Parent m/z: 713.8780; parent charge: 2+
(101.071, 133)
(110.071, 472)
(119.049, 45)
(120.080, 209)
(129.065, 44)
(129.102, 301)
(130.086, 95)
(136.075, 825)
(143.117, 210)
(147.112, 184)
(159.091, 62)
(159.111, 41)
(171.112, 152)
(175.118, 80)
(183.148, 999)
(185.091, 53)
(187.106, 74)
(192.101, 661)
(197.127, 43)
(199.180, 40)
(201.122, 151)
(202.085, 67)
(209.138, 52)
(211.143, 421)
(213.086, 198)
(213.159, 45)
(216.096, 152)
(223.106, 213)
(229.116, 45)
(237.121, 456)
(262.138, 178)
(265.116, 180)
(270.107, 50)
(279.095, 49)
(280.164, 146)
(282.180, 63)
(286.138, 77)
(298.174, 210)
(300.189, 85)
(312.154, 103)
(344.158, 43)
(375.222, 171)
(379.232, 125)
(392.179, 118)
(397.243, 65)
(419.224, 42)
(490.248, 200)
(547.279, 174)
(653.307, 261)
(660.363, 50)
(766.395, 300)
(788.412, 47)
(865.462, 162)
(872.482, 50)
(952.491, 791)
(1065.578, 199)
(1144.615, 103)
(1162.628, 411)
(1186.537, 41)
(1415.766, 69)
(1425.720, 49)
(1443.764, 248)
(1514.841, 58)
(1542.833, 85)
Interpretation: YTPLSVLYDLDK - secure, 99%
Monoisotopic mass: 1425.7391 Da
Intensity explained: 48%
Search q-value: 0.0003
Measured neutral mass: 1425.741 Da
Residues the ladder does not order: Y1-T2
Ion assignments: 129.102: y1-18, 130.086: y1-17, 136.075: immonium Y, 147.112: y1, 237.121: a2, 262.138: y2, 265.116: b2, 280.164: internal-PLS-18, 282.180: internal-LSV-18, 298.174: internal-PLS, 300.189: internal-LSV, 344.158: b3-18, 375.222: y3, 392.179: internal-LYD, 397.243: internal-PLSV, 490.248: y4, 653.307: y5, 766.395: y6, 865.462: y7, 952.491: y8, 1065.578: y9, 1144.615: y10-18, 1162.628: y10

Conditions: The protease used was trypsin. Mass spectrometer used: Q Exactive. Where isotope peaks gave a fragment's charge, it was converted to its singly charged m/z.